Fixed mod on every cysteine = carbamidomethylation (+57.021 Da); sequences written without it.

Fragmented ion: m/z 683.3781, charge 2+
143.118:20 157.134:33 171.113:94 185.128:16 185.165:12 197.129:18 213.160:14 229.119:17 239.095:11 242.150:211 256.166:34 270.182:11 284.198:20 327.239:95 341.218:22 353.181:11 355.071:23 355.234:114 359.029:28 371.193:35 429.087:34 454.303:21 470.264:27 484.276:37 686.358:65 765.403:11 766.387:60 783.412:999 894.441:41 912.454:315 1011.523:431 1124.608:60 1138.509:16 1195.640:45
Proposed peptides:
#1 VAAIVEPPQQSAR - secure
Calculated monoisotopic mass: 1364.7412 Da
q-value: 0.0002
From protein: Nuclear protein localization protein 4 homolog isoform X1 (LOC113494870, A0A7E5VLJ8)
Organism: Trichoplusia ni
Fragment assignments:
143.118,a2
157.134,AI-CO internal
171.113,b2
185.128,AI internal
185.165,IV-CO internal
213.160,IV internal
229.119,VE internal
242.150,b3
256.166,AAI internal
284.198,AIV internal
327.239,a4
355.234,b4
454.303,b5
686.358,y6
765.403,y7-H2O
766.387,y7-NH3
783.412,y7
894.441,y8-H2O
912.454,y8
1011.523,y9
1124.608,y10
1195.640,y11

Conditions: Organisms in this study: Spodoptera frugiperda and Trichoplusia ni. Sample details: strain: High Five; material: cells; extract: tryptic peptides, high pH reversed-phase prefractionated; method: MaxQuant Andromeda peak list, HCD FTMS. For digestion, trypsin was used. The peak lists were processed by MaxQuant, which moves fragments of known charge to their 1+ m/z.